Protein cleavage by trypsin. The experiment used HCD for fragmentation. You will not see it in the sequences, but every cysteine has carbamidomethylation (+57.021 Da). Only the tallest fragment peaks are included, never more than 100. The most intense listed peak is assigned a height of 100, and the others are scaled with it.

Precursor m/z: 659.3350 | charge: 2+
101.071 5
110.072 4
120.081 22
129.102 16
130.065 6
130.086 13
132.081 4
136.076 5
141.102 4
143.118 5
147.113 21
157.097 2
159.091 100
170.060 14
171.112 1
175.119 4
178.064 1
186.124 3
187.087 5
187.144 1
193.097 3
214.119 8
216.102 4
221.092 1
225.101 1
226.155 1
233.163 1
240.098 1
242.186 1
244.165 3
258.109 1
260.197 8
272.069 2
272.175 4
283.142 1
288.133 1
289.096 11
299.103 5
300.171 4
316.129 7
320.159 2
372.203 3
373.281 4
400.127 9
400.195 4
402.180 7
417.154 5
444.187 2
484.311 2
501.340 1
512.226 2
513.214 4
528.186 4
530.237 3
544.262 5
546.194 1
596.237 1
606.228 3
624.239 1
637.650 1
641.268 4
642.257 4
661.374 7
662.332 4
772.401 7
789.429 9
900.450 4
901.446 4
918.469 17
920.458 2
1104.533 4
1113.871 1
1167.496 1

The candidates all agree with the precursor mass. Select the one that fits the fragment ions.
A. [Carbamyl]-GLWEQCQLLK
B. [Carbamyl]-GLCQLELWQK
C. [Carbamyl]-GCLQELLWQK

The answer is A, [Carbamyl]-GLWEQCQLLK. Match counts for b and y ions: 9 for A, 3 for B and 1 for C.

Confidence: 0.99
Explained peaks:
* 147.113 = y1 +K
* 260.197 = y2 +L
* 373.281 = y3 +L
* 501.340 = y4 +Q
* 661.374 = y5 +C
* 789.429 = y6 +Q
* 918.469 = y7 +E
* 214.119 = b2 +[Carbamyl]-GL
* 400.195 = b3 +W
* 129.102 = y1-H2O
* 130.086 = y1-NH3
* 242.186 = y2-H2O
* 484.311 = y4-NH3
* 772.401 = y6-NH3
* 901.446 = y7-NH3
* 544.262 = y8-NH3(2+)
* 186.124 = a2
* 372.203 = a3
* 240.098 = int EQ-H2O
* 258.109 = int EQ
* 272.175 = int LW-CO
* 288.133 = int WE-CO
* 289.096 = int QC
* 300.171 = int LW
* 316.129 = int WE
* 402.180 = int CQL
* 417.154 = int QCQ
* 444.187 = int WEQ
* 530.237 = int QCQL
* 546.194 = int EQCQ
* 101.071 = immonium Q
* 159.091 = immonium W